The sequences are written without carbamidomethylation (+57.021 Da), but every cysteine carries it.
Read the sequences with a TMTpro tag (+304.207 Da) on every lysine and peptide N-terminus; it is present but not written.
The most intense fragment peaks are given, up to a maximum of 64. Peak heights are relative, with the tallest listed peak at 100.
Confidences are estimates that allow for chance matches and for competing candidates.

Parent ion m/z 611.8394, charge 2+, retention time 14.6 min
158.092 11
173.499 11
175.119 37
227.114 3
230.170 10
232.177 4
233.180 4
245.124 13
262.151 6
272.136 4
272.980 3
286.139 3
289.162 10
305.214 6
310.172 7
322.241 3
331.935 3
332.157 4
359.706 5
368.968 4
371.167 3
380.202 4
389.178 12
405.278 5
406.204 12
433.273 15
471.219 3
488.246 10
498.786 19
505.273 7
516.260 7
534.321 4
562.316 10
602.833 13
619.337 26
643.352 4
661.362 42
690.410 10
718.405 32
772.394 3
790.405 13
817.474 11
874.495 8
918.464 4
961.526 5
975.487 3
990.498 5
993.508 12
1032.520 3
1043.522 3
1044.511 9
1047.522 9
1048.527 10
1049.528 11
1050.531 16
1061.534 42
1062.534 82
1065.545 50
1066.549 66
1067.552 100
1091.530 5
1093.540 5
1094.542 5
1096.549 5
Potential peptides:
* QEGVVGSSR [99%]
Modified residues: only the fixed ones
Molecular formula: C44[13C]7H88N14[15N]2O18
Error: +0.4 ppm
Matched intensity: 37%
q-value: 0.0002
From protein: H(+)/Cl(-) exchange transporter 3 (Clcn3, P51792)
Location: 723-731
Ion assignments:
| m/z | ion |
|---|---|
| 158.092 | y1-NH3 |
| 175.119 | y1 |
| 245.124 | y2-NH3 |
| 262.151 | y2 |
| 286.139 | int. EGV |
| 305.214 | cleaved tag |
| 332.157 | y3-NH3 |
| 389.178 | y4-NH3 |
| 405.278 | a1 |
| 406.204 | y4 |
| 433.273 | b1 |
| 488.246 | y5-NH3 |
| 505.273 | y5 |
| 534.321 | a2 |
| 562.316 | b2 |
| 602.833 | precursor-H2O^2 |
| 619.337 | b3 |
| 643.352 | y7-H2O |
| 661.362 | y7 |
| 690.410 | a4 |
| 718.405 | b4 |
| 772.394 | y8-H2O |
| 790.405 | y8 |
| 817.474 | b5 |
| 874.495 | b6 |
| 961.526 | b7 |

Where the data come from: Sample organism: Rattus norvegicus. Sample conditions: material: whole brain. Protease for the digest: trypsin. Instrument used: Orbitrap Fusion. Fragmentation used: HCD.